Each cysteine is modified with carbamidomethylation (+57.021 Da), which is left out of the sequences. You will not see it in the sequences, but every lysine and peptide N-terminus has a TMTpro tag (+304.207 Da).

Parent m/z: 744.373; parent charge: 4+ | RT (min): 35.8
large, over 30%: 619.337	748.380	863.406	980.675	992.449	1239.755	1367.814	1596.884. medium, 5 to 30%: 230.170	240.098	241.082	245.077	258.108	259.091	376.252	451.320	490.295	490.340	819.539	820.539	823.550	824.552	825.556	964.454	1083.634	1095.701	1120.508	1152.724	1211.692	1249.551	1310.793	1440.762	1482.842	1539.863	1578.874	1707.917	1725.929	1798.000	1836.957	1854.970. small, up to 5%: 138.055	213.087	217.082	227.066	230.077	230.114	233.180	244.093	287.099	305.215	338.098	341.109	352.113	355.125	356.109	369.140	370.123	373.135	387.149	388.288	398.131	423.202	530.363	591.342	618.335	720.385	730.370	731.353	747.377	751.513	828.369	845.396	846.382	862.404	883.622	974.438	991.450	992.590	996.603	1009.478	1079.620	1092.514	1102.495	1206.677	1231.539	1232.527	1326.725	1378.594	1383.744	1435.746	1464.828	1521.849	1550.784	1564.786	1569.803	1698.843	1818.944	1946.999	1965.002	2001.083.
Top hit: ANEEDEQEEGGDGASGDPKK [0.99]
Theoretical neutral mass: 2973.4621 Da
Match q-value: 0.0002
Organism: Rattus norvegicus
Precursor neutral mass: 2973.463 Da
Peak assignments: 213.087 = int. DP | 217.082 = int. ED-CO | 227.066 = int. ED-H2O | 230.077 = int. GGD | 230.114 = int. EQ-CO | 240.098 = int. EQ-H2O | 241.082 = int. EE-H2O | 244.093 = int. NE | 245.077 = int. ED | 258.108 = int. EQ | 259.091 = int. EE | 287.099 = int. GGDG | 305.215 = tag ion | 355.125 = int. NEE-H2O | 369.140 = int. EQE-H2O | 373.135 = int. NEE | 376.252 = b1 | 387.149 = int. EQE | 451.320 = y1 | 490.295 = b2 | 530.363 = int. PK | 591.342 = a3 | 619.337 = b3 | 720.385 = a4 | 730.370 = b4-H2O | 731.353 = b4-NH3 | 748.380 = b4 | 845.396 = b5-H2O | 846.382 = b5-NH3 | 863.406 = b5 | 883.622 = y2 | 964.454 = a6 | 974.438 = b6-H2O | 980.675 = y3 | 992.449 = b6 | 1092.514 = a7 | 1095.701 = y4 | 1102.495 = b7-H2O | 1120.508 = b7 | 1152.724 = y5 | 1231.539 = b8-H2O | 1232.527 = b8-NH3 | 1239.755 = y6 | 1249.551 = b8 | 1310.793 = y7 | 1367.814 = y8 | 1378.594 = b9 | 1464.828 = y9-H2O | 1482.842 = y9 | 1521.849 = y10-H2O | 1539.863 = y10 | 1578.874 = y11-H2O | 1596.884 = y11 | 1707.917 = y12-H2O | 1725.929 = y12 | 1836.957 = y13-H2O | 1854.970 = y13 | 1965.002 = y14-H2O

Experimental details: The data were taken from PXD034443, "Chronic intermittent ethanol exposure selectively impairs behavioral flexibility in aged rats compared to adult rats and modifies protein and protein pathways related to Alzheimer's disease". Organism: Rattus norvegicus. Sample conditions: material: hippocampus; time: young adult (8 weeks old at start); tmt mix: ethanol gavage and water gavage rats; fraction: 10. Protein digestion was performed with trypsin. The mass spectrometer used for acquisition was Q Exactive HF.